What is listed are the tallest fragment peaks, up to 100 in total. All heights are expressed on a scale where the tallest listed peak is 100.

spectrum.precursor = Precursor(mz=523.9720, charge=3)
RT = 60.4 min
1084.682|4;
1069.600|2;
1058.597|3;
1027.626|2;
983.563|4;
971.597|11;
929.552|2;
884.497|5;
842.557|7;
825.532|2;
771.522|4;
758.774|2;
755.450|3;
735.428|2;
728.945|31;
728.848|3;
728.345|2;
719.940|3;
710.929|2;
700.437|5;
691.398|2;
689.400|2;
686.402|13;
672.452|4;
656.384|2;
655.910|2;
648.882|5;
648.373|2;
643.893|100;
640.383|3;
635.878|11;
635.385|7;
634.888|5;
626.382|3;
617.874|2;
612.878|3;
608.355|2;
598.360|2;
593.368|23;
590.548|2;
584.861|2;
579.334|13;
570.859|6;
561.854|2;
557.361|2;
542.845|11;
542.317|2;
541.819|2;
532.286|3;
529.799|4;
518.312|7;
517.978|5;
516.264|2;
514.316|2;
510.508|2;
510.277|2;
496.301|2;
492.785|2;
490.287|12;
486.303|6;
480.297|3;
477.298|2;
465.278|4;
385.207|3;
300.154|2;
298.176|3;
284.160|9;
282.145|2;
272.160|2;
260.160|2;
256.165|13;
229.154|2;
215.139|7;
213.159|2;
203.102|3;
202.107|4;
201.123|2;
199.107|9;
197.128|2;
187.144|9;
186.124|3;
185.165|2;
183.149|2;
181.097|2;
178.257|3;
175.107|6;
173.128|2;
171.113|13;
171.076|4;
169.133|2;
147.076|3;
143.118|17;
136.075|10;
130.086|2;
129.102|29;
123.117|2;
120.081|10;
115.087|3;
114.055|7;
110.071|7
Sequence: TPTLVEVSRNLGKVG (firm)
Formula: C68H120N20O22 | Share of listed intensity explained: 17% | Bonds covered: 7 of 14 | Protein: Albumin (ALB, P02768)
Peak identities: {"y2": 175.107, "y9": 929.552, "y9²⁺": 465.278, "y10": 1058.597, "y10²⁺": 529.799, "y11²⁺": 579.334, "y12²⁺": 635.878, "y13²⁺": 686.402, "y14³⁺": 490.287, "b2": 199.107, "b3": 300.154, "b2-H2O": 181.097, "b3-H2O": 282.145, "b13-H2O²⁺": 689.400, "a2": 171.113, "a3": 272.160}

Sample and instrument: Sample origin: Homo sapiens. Sample conditions: material: brain tumor tissue; clinical group: medulloblastoma; extract: HLA class II immunoprecipitation (Tü39 and L243). The spectra come from peptides that were not subjected to protease digestion. The peptide ions were fragmented by HCD; the mass spectrometer was Orbitrap Fusion Lumos.